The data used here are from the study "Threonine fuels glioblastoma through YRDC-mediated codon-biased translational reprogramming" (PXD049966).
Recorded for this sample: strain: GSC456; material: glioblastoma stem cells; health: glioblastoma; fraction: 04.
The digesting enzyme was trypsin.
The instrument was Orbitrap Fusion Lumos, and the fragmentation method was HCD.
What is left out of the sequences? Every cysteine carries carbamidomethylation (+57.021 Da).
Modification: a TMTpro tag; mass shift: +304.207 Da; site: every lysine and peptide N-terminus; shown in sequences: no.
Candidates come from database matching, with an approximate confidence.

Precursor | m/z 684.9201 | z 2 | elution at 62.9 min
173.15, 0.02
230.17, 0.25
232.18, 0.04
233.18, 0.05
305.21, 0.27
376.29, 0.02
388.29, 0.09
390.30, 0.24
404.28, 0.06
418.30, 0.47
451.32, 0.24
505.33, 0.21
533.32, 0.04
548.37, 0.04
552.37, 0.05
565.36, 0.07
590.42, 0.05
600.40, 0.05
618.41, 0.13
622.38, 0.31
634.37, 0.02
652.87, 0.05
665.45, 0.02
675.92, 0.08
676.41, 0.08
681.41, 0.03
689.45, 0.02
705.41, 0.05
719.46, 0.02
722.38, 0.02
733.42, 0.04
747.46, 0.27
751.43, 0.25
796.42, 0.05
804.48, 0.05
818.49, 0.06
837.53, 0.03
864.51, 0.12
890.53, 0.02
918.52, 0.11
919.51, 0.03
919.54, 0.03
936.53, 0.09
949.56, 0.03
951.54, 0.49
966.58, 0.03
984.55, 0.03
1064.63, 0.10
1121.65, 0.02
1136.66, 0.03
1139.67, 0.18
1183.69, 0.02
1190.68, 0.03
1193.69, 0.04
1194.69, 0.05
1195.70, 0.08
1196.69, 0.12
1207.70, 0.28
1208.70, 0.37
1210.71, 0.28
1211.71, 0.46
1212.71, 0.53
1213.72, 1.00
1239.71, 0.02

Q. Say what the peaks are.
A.
305.21,cleaved tag
390.30,a1+
418.30,b1+
451.32,y1+
505.33,b2+
565.36,y2+
590.42,a3+
600.40,b3-H2O+
618.41,b3+
622.38,y3+
675.92,prec-H2O++
676.41,prec-NH3++
719.46,a4+
733.42,y4-H2O+
747.46,b4+
751.43,y4+
804.48,b5+
864.51,y5+
890.53,a6+
918.52,b6+
951.54,y6+

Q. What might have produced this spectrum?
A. ISIEGNK [99%]

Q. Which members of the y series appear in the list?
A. y1, y2, y3, y4, y5 and y6.

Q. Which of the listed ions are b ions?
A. b1, b2, b3, b4, b5 and b6.

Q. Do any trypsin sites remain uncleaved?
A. No.

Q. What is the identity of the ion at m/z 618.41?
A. Assignment for m/z 618.41: b3+, i.e. the first 3 residues (ISI), charge 1+.